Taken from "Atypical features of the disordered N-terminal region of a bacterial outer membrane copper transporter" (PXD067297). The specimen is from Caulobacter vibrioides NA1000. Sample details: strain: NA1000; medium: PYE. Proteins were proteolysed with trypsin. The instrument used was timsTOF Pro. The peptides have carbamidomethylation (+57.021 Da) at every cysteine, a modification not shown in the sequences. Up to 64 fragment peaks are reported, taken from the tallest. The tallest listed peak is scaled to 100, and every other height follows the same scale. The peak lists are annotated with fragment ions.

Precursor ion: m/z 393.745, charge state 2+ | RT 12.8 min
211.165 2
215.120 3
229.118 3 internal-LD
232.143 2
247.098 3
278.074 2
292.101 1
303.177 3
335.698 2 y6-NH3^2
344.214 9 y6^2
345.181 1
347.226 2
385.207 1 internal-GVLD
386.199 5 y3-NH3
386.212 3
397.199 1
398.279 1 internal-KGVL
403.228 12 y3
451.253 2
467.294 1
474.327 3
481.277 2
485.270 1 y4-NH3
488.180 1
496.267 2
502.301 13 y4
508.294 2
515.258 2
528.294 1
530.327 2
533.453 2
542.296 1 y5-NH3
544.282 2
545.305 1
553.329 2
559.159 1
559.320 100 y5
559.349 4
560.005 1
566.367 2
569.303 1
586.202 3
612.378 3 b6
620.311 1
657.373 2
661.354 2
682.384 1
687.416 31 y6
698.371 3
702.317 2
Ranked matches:
  VKGVLDR [0.99]
Calculated monoisotopic mass: 785.4759 Da; Intensity explained: 71%; Source protein: Adenylate kinase (adk, B8H4F5); Species: Caulobacter vibrioides; Measured neutral mass: 785.475 Da; Residues whose order the peaks leave open: L5-D6